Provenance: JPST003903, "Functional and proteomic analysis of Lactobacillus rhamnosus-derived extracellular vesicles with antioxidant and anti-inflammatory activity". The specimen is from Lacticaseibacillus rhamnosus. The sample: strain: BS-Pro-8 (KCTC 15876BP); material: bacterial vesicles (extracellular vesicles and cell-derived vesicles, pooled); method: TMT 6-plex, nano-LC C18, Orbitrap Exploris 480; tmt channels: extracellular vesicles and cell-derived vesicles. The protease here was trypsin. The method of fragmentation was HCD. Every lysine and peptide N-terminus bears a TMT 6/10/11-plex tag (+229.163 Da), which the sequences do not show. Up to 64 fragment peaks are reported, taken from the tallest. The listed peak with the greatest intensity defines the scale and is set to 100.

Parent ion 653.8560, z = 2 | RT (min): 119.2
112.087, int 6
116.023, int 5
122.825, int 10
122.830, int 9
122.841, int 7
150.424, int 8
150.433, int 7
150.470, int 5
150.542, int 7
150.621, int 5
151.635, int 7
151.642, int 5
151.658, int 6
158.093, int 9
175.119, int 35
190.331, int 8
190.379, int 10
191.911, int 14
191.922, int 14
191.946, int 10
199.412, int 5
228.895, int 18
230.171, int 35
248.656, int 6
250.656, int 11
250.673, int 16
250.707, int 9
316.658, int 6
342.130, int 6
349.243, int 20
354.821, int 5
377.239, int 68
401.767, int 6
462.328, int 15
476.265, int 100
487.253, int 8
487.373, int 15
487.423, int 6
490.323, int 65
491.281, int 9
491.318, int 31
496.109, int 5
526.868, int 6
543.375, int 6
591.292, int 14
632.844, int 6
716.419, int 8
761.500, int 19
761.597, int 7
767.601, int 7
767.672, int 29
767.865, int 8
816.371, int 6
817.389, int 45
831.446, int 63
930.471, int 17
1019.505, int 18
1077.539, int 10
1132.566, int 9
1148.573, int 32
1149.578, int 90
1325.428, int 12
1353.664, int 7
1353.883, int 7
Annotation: 112.087 R-NH3 immonium, 158.093 y(1)-NH3, 175.119 y(1), 230.171 cleaved tag, 342.130 PED internal, 349.243 a(1), 377.239 b(1), 462.328 a(2), 476.265 y(4), 490.323 b(2), 591.292 y(5), 716.419 b(4), 817.389 y(7), 831.446 b(5), 930.471 y(8), 1019.505 b(7)
Likeliest peptide: FIPEDMGLR
Reliability: 99%
Formula: C56[13C]4H96N13[15N]O16S
Calculated monoisotopic mass: 1305.6954 Da
Error: +1.6 ppm
Intensity explained: 48%
Cleavages seen: 6 of 8
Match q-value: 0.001